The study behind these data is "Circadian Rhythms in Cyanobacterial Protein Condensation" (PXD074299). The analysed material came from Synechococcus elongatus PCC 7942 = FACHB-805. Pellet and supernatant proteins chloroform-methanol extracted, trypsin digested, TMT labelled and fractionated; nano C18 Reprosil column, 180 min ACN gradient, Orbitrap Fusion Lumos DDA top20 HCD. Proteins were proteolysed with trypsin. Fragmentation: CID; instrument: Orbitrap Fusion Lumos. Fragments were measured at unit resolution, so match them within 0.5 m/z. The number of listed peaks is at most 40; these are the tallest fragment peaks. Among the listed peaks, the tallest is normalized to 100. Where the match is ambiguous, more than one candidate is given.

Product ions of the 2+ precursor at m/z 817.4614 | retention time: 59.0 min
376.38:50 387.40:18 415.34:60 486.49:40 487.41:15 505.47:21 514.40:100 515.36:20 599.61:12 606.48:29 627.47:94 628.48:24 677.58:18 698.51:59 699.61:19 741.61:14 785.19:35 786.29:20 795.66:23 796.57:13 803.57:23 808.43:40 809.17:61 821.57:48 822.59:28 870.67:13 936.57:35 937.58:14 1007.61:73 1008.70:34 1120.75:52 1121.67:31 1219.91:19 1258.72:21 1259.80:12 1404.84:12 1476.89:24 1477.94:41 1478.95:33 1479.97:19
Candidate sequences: {"(+229.16)-GQVIADGSATEK(+229.16)": "99%"}
Modified residues: a TMT 6/10/11-plex tag on the N-terminus and a TMT 6/10/11-plex tag on K12
Monoisotopic mass: 1632.9088 Da
Share of listed intensity explained: 78%
Neutral mass: 1632.908 Da
Order not shown by the fragments: G1-Q2
Identified fragments:
  376.38 y(1)
  387.40 a(2)
  415.34 b(2)
  486.49 a(3)
  505.47 y(2)
  514.40 b(3)
  515.36 b(3) isotope
  599.61 a(4)
  606.48 y(3)
  627.47 b(4)
  628.48 b(4) isotope
  677.58 y(4)
  698.51 b(5)
  699.61 b(5) isotope
  795.66 b(6)-H2O
  803.57 y(6)-H2O
  808.43 precursor-H2O^2
  821.57 y(6)
  822.59 y(6) isotope
  870.67 b(7)
  936.57 y(7)
  937.58 y(7) isotope
  1007.61 y(8)
  1008.70 y(8) isotope
  1120.75 y(9)
  1121.67 y(9) isotope
  1219.91 y(10)
  1258.72 b(11)
  1259.80 b(11) isotope